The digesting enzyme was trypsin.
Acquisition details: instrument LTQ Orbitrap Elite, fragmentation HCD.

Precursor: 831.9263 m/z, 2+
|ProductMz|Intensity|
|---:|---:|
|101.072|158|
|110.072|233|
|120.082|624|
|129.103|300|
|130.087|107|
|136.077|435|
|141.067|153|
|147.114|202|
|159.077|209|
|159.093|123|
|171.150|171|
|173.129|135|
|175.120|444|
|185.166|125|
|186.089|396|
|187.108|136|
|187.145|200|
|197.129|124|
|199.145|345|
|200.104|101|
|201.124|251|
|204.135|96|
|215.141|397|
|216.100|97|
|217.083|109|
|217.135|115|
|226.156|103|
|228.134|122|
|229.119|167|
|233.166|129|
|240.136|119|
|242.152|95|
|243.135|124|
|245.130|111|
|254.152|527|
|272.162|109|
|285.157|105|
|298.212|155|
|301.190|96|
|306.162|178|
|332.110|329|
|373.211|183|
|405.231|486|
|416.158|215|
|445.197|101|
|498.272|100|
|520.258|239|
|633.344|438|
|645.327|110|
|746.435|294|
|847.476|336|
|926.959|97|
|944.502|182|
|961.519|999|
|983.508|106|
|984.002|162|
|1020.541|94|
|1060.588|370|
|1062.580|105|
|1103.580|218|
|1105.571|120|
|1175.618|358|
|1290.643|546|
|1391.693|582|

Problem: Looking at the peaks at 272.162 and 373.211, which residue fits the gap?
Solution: Difference 101.049, in line with threonine (T) (residue mass 101.048).

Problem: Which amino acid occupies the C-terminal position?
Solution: That is arginine (R).

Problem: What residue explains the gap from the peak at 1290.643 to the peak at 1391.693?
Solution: Difference 101.050, in line with threonine (T) (residue mass 101.048).

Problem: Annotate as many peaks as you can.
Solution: 175.120 (y1 +R), 306.162 (y2 +M), 405.231 (y3 +V), 520.258 (y4 +D), 633.344 (y5 +L), 746.435 (y6 +I), 847.476 (y7 +T), 961.519 (y8 +N), 1060.588 (y9 +V), 1175.618 (y10 +D), 1290.643 (y11 +D), 1391.693 (y12 +T), 159.077 (b2 +GT), 272.162 (b3 +I), 373.211 (b4 +T), 944.502 (y8-NH3), 141.067 (b2-H2O), 254.152 (b3-H2O), 187.145 (int. TI-CO), 197.129 (int. TI-H2O), 201.124 (int. LD-CO), 215.141 (int. TI), 216.100 (int. NT), 217.083 (int. TD), 229.119 (int. LD), 332.110 (int. TDD), 445.197 (int. ITDD)

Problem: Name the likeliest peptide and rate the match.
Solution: GTITDDVNTILDVMR
How sure: high, 99%

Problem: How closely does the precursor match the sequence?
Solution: The mass error is +5.2 ppm, as the calculated m/z is 831.9220.

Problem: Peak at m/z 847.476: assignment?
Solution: m/z 847.476 = y7; the last 7 residues (TILDVMR), charge 1+.

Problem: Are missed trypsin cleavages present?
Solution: No.